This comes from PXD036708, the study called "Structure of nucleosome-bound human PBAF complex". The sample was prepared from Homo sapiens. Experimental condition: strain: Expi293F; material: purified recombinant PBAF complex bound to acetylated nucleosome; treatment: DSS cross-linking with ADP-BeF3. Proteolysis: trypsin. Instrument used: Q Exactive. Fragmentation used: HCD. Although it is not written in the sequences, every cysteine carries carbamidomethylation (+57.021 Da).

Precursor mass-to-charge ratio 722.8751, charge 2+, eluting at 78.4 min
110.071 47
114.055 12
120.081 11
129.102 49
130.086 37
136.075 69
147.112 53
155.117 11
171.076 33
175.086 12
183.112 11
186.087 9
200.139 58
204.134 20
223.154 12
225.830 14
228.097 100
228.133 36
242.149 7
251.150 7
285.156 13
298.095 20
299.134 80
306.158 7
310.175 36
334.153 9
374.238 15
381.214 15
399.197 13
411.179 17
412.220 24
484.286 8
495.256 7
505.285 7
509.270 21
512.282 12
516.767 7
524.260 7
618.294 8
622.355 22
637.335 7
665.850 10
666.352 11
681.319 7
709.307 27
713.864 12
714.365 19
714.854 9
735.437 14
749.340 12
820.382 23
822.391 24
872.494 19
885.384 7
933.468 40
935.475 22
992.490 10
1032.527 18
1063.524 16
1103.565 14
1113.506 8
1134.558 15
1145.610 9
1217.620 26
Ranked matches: {"NLNGILADEMGLGK": 0.99}
Chemical formula: C61H105N17O21S
Monoisotopic mass: 1443.7392 Da
Mass error: -2.4 ppm
Intensity explained: 37%
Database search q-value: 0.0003
Peptide ends: one end was not made by the enzyme
Fragment matches: 129.102 is y1-H2O, 130.086 is y1-NH3, 147.112 is y1, 200.139 is a2, 204.134 is y2, 228.133 is b2, 285.156 is int(LNG), 374.238 is y4, 399.197 is b4, 484.286 is a5, 495.256 is b5-NH3, 505.285 is y5, 512.282 is b5, 665.850 is y13++, 666.352 is y13++ 13C, 713.864 is precursor-H2O++, 714.365 is precursor-NH3++, 749.340 is y7, 820.382 is y8, 933.468 is y9, 1103.565 is y11, 1217.620 is y12